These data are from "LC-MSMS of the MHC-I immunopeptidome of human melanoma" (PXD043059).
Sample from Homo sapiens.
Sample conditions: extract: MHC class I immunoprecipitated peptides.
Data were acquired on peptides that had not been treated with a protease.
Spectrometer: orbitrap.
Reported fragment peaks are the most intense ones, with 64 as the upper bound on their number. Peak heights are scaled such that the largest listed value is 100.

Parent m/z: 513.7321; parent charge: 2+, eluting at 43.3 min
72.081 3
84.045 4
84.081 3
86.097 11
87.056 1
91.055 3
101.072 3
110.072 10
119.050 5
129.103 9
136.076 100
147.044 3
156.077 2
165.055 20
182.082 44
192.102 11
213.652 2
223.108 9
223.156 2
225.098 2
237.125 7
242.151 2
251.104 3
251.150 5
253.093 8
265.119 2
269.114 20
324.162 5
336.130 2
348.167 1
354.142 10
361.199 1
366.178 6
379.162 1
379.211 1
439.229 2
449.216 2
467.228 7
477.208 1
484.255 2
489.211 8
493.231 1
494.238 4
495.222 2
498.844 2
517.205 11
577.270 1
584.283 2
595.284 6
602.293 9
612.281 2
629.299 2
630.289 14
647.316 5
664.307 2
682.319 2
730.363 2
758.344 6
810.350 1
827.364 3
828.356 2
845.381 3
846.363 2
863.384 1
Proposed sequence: YTDHLQSY (confidence 0.99)
Formula: C46H63N11O16 | Monoisotopic mass: 1025.4454 Da | Precursor error: +4.1 ppm | Explained intensity: 77% | Bond coverage: 7 of 7 | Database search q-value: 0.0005 | Protein's organism: Homo sapiens | Stretches of unproven order: none
Annotated peaks:
* 84.05 = imm. Q-NH3
* 86.10 = imm. L/I
* 101.07 = imm. Q
* 110.07 = imm. H
* 136.08 = imm. Y
* 182.08 = y1
* 223.16 = int(HL-CO)
* 225.10 = int(DH-CO)
* 237.13 = a2
* 242.15 = int(LQ)
* 251.10 = y2-H2O
* 251.15 = int(HL)
* 253.09 = int(DH)
* 265.12 = b2
* 269.11 = y2
* 324.16 = y5^2
* 336.13 = int(TDH-H2O)
* 354.14 = int(TDH)
* 366.18 = int(DHL)
* 379.16 = y3-H2O
* 379.21 = int(HLQ)
* 467.23 = int(TDHL)
* 489.21 = a4
* 493.23 = y4-NH3
* 494.24 = int(DHLQ)
* 517.21 = b4
* 602.29 = a5
* 612.28 = b5-H2O
* 629.30 = y5-H2O
* 630.29 = b5
* 647.32 = y5
* 758.34 = b6
* 827.36 = b7-H2O
* 828.36 = b7-NH3
* 845.38 = b7
* 846.36 = y7-NH3
* 863.38 = y7